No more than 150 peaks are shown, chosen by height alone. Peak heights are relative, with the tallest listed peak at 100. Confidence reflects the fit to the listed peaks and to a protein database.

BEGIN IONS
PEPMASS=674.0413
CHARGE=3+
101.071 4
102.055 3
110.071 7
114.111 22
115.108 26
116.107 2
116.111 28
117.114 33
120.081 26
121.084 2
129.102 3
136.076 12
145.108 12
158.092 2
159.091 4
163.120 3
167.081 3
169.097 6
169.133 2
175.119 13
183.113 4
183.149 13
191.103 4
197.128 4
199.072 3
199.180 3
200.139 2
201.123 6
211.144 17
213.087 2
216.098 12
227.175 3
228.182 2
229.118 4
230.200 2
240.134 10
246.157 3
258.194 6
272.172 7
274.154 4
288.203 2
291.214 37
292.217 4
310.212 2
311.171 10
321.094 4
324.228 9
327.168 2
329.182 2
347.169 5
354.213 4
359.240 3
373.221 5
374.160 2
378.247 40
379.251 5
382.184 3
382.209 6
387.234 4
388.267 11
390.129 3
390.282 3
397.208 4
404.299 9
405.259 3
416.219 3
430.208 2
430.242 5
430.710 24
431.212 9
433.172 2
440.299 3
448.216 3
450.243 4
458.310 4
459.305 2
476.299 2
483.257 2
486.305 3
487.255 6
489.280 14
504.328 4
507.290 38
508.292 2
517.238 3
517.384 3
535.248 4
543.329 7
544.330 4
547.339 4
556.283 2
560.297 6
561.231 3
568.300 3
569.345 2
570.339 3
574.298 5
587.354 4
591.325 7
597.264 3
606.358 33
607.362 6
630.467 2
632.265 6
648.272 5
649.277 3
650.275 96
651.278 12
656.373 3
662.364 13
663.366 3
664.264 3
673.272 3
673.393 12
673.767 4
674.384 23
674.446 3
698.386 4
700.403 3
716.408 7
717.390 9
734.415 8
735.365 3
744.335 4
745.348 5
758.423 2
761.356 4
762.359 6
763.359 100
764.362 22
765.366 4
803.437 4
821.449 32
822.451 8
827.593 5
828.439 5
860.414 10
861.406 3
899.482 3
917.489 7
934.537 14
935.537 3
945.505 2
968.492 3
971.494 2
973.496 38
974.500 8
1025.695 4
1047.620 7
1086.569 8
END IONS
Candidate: [+144.1021]-SDTSDIPLLLSQVESK[+144.1021] (very strong)
Modified residues: an iTRAQ 4-plex tag on the N-terminus and an iTRAQ 4-plex tag on K16 | Theoretical neutral mass: 2019.0979 Da | Bond coverage: 14 of 15 | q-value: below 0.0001 | Protein's organism: Mus musculus | Measured neutral mass: 2019.102 Da | Order taken from the database: S1-D2
Fragment matches:
imm. Q	101.071
imm. E	102.055
tag reporter	114.111
tag reporter	115.108
tag reporter	116.107
tag reporter	116.111
tag reporter	117.114
tag ion	145.108
LS-H2O internal	183.113
IP-CO internal	183.149
LL-CO internal	199.180
LS internal	201.123
IP internal	211.144
SQ internal	216.098
LL internal	227.175
DI internal	229.118
y1	291.214
y1 iso1	292.217
LSQ-H2O internal	311.171
IPL internal	324.228
LSQ internal	329.182
b2	347.169
y2	378.247
y2 iso1	379.251
b3-H2O	430.208
b3	448.216
y3-H2O	489.280
y3	507.290
y3 iso1	508.292
b4-H2O	517.238
b4	535.248
y4	606.358
y4 iso1	607.362
b5-H2O	632.265
b5	650.275
b5 iso1	651.278
y5-H2O	716.408
y5-NH3	717.390
y5	734.415
a6	735.365
b6-H2O	745.348
b6	763.359
b6 iso1	764.362
b6 iso2	765.366
y6-H2O	803.437
y6	821.449
y6 iso1	822.451
b7	860.414
y7	934.537
y7 iso1	935.537
a8	945.505
b8	973.496
b8 iso1	974.500
y8	1047.620

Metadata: Sample: Mus musculus. Sample details: material: sperm; itraq mix: Cmtm4 knockout and wild type. The peptides come from proteins digested with trypsin. Spectrometer: Q Exactive.